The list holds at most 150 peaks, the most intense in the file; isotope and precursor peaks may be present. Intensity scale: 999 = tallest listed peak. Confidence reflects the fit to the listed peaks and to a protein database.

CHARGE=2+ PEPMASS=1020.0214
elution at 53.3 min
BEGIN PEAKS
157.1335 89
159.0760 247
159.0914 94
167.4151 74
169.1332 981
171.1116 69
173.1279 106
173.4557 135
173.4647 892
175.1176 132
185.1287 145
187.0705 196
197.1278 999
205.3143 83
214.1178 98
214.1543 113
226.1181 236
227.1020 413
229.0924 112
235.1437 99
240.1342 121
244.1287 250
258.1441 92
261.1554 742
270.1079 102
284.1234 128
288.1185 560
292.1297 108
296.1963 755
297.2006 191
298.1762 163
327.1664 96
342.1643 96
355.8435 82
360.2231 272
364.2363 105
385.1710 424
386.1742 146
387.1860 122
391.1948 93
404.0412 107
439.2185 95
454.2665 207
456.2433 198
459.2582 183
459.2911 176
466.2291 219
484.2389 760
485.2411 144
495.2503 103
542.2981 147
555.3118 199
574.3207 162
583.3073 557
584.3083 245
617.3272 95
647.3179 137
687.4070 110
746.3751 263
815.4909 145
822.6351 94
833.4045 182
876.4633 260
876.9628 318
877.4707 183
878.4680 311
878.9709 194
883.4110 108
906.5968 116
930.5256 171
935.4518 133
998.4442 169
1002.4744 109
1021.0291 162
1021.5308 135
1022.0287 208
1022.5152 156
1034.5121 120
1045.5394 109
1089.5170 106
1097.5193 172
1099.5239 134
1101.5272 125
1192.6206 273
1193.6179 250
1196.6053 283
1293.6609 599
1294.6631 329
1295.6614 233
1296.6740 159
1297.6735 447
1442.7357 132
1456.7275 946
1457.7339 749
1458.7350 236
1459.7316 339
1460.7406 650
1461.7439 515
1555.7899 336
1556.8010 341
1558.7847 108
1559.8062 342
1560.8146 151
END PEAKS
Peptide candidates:
1) TGEPVVYTFDDKLDVVNK, 0.99
Elemental formula: C92H143N21O31; Precursor mass error: +1.2 ppm; Explained intensity: 51%; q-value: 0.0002; Residues the ladder does not order: T1-G2, F9-D10, N17-K18
Identified fragments: [(159.08, "b2"), (244.13, "y2-NH3"), (261.16, "y2"), (270.11, "b3-H2O"), (284.12, "internal GEP"), (288.12, "b3"), (296.20, "internal PVV"), (297.20, "internal PVV isotope"), (360.22, "y3"), (385.17, "b4"), (386.17, "b4 isotope"), (456.24, "a5"), (459.26, "internal PVVY"), (459.29, "y4"), (466.23, "b5-H2O"), (484.24, "b5"), (485.24, "b5 isotope"), (555.31, "a6"), (574.32, "y5"), (583.31, "b6"), (584.31, "b6 isotope"), (687.41, "y6"), (746.38, "b7"), (815.49, "y7"), (876.46, "y15 2+"), (876.96, "y15 2+ isotope"), (877.47, "y15 2+ 2nd isotope"), (930.53, "y8"), (1192.62, "y10"), (1193.62, "y10 isotope"), (1293.66, "y11"), (1294.66, "y11 isotope"), (1295.66, "y11 2nd isotope"), (1296.67, "y11 3rd isotope"), (1456.73, "y12"), (1457.73, "y12 isotope"), (1458.74, "y12 2nd isotope"), (1459.73, "y12 3rd isotope"), (1555.79, "y13"), (1556.80, "y13 isotope")]

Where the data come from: Enzymatic digestion was performed using trypsin. Fragmentation was carried out by HCD, with Orbitrap Fusion as the instrument.